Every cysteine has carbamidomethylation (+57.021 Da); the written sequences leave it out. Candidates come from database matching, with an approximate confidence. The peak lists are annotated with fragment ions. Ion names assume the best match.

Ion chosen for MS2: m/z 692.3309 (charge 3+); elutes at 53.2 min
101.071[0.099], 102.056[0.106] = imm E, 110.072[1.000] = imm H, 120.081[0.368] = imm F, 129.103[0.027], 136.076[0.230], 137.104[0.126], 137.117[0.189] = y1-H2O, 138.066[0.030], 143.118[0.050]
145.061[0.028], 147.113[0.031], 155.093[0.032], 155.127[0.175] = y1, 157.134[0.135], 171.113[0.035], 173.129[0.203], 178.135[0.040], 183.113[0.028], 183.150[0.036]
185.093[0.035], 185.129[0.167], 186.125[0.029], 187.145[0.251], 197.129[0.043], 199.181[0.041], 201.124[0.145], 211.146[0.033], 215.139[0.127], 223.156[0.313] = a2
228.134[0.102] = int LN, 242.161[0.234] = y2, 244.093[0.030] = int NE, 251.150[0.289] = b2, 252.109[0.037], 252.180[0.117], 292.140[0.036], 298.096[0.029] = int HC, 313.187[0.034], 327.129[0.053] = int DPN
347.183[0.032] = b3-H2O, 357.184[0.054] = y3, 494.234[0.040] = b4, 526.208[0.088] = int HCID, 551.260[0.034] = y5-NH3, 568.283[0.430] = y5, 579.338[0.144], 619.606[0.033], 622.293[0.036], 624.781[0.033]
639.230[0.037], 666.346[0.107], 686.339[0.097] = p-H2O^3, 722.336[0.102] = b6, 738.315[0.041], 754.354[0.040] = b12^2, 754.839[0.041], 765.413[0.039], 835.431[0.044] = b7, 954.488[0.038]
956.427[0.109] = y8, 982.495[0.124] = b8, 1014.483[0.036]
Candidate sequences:
* HLNEIDLFHCIDPNDSK(+8): near certain
Mods: a heavy SILAC label on K17; Formula: C83[13C]6H135N23[15N]2O30S; Precursor mass error: +1.9 ppm; Bonds covered: 10 of 16; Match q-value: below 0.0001; Observed mass: 2073.971 Da

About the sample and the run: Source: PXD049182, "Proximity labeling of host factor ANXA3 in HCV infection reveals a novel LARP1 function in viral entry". Experimental condition: organism: Homo sapiens; hepatitis C virus; strain: Huh7.5; material: cell lysate streptavidin pull-down; extract: biotinylated proteins, streptavidin enrichment, in-gel trypsin digest. Peptides were produced with trypsin as the protease. Note that the data were acquired on Q Exactive with HCD fragmentation.